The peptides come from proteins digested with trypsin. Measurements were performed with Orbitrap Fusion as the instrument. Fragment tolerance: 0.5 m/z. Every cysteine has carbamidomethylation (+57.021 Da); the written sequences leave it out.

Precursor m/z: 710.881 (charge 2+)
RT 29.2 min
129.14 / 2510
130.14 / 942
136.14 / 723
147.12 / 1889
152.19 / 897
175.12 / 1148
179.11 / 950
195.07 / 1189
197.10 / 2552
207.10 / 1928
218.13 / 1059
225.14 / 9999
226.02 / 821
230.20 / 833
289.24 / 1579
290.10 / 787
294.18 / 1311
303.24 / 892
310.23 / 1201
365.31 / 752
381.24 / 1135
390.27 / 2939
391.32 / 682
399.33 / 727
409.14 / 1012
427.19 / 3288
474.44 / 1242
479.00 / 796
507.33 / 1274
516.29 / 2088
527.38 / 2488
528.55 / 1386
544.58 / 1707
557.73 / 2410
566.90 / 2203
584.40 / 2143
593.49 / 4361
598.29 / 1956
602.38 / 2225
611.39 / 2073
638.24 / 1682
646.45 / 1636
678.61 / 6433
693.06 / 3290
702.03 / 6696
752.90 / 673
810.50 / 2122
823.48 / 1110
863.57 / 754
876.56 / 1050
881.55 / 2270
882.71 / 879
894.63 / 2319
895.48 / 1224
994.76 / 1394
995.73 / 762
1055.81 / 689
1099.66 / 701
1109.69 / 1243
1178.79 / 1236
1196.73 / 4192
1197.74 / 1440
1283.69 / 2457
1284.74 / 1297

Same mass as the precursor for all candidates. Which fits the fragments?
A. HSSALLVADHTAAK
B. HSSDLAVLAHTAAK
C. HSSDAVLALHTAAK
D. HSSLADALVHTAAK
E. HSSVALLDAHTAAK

Candidate B. In terms of matched b and y ions, the counts are 14 for A, 21 for B, 17 for C, 16 for D and 16 for E.

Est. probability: 99%
Peaks accounted for: 129.14 y1-H2O, 147.12 y1, 197.10 a2, 207.10 b2-H2O, 218.13 y2, 225.14 b2, 289.24 y3, 294.18 b3-H2O, 390.27 y4, 391.32 y4 isotope, 399.33 a4, 409.14 b4-H2O, 427.19 b4, 516.29 b10²⁺, 527.38 y5, 566.90 b11²⁺, 593.49 b12-H2O²⁺ or b6-H2O, 598.29 y6, 602.38 b12²⁺, 611.39 b6, 702.03 prec-H2O²⁺, 810.50 y8, 823.48 b8, 863.57 y9-H2O, 876.56 b9-H2O, 881.55 y9, 882.71 y9 isotope, 894.63 b9, 895.48 b9 isotope, 994.76 y10, 995.73 y10 isotope, 1109.69 y11, 1196.73 y12, 1197.74 y12 isotope, 1283.69 y13, 1284.74 y13 isotope